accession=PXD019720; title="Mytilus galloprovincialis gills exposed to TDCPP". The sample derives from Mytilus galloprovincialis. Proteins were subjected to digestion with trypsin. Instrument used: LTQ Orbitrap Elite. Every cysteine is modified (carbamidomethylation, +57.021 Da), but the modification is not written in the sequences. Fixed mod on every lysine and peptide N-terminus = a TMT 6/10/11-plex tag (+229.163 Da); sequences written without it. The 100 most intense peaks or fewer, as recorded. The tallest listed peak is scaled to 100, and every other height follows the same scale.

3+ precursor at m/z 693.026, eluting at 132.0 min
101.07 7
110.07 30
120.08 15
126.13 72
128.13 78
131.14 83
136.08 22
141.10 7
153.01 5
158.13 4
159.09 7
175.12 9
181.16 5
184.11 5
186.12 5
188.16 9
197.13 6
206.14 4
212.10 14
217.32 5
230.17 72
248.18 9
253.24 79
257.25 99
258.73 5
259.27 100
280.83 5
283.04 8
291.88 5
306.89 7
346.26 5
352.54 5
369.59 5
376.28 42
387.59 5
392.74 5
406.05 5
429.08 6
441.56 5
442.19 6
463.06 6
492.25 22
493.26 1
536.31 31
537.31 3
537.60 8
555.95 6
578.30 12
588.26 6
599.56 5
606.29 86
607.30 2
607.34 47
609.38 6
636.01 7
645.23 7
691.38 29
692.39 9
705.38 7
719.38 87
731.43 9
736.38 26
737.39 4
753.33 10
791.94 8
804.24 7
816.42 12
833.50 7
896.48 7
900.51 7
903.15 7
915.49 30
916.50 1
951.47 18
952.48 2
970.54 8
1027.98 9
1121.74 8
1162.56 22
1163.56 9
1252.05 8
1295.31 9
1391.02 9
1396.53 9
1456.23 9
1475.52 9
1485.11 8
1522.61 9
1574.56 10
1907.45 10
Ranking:
  MMNIPVPNSQEACK | secure, 99%
Theoretical neutral mass: 2076.0572 Da
Intensity explained: 52%
Bond coverage: 10 of 13
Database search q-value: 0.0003
Species: Mytilus galloprovincialis
Observed mass: 2076.056 Da
Annotated peaks: 101.07 -> imm Q | 126.13 -> reporter | 128.13 -> reporter | 131.14 -> reporter | 230.17 -> intact tag | 376.28 -> y1 | 492.25 -> b2 | 493.26 -> b2 13C | 536.31 -> y2 | 537.31 -> y2 13C | 578.30 -> a3 | 606.29 -> b3 | 607.30 -> b3 13C | 607.34 -> y3 | 691.38 -> a4 | 692.39 -> a4 13C | 719.38 -> b4 | 736.38 -> y4 | 737.39 -> y4 13C | 816.42 -> b5 | 915.49 -> b6 | 916.50 -> b6 13C | 951.47 -> y6 | 952.48 -> y6 13C | 1162.56 -> y8 | 1163.56 -> y8 13C